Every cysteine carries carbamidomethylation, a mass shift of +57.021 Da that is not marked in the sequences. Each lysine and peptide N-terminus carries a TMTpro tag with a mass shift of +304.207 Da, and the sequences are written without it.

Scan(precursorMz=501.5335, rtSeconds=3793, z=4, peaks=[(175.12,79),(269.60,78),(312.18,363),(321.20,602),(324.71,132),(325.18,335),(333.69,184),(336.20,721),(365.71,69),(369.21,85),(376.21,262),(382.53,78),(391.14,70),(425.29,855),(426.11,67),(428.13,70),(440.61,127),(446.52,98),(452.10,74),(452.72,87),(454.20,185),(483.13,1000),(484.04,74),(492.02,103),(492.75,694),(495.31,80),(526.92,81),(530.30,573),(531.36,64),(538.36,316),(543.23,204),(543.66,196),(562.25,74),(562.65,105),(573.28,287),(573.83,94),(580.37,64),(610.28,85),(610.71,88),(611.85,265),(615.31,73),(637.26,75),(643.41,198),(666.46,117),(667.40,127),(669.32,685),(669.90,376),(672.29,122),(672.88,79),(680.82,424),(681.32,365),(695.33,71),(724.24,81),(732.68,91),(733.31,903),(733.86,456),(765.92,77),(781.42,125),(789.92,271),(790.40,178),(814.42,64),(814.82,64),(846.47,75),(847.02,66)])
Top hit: APGLSQHQVDQLLHR
Reliability: secure
Other candidates: none in contention
Modified residues: only the fixed ones
Molecular formula: C81[13C]7H144N26[15N]2O25
Calculated mass: 2002.1033 Da
Mass error: +0.8 ppm
Explained intensity: 47%
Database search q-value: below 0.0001
Protein: DNA-binding protein (KY5_0337, A0A291Q1I0)
Protein positions: 34-48
Taxon: Streptomyces formicae
Residues whose order the peaks leave open: H7-Q8
Peak assignments:
175.12	y1
312.18	y2
333.69	y5++
376.21	b1
425.29	y3
426.11	y3 M+1
440.61	y7++
492.02	y12+++
530.30	b3
531.36	b3 M+1
538.36	y4
562.65	b8++
573.28	y9++
611.85	b9++
637.26	y10++
643.41	b4
666.46	y5
669.32	b10++
680.82	y11++
733.31	b11++
765.92	y13++
781.42	y6
789.92	b12++
814.42	y14++
846.47	b13++

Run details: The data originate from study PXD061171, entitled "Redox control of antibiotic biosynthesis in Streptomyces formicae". Organism of origin: Streptomyces formicae. Sample details: material: whole-cell biomass; medium: SFM agar; time: 5 days growth. The peptides come from proteins digested with trypsin. Spectra were acquired by CID fragmentation; the instrument was Orbitrap Eclipse. The fragment scans are low resolution (about ±0.5 m/z).